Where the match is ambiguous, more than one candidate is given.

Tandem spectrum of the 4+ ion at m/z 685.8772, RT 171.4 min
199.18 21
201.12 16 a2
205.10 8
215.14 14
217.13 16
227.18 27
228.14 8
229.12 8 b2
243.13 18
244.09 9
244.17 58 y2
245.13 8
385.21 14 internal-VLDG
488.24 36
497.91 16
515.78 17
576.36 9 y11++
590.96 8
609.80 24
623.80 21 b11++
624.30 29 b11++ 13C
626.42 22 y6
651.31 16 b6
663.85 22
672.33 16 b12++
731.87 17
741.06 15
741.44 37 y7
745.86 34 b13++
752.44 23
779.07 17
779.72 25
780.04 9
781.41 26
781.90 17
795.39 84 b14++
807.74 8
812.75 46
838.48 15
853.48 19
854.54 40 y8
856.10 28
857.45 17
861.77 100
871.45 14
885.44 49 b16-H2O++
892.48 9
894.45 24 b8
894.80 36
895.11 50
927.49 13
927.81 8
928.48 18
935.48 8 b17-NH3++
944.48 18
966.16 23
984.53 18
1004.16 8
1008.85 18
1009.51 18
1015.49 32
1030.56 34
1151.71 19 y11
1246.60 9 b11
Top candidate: LDLHGDSRQSHPFVPTVLDGVLLPK 90%
Modifications: none
Mass error: +3.2 ppm
Share of listed intensity explained: 35%
Protein's organism: Mus musculus
Order not fixed by the main ion series: L1-D2, L3-D6, S7-R8, Q9-H11, P15-V17, G20-L23, P24-K25

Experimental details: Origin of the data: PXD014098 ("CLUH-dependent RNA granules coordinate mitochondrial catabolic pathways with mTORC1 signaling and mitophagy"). Sample origin: Mus musculus. For digestion, trypsin was used. Acquisition: HCD on Q Exactive.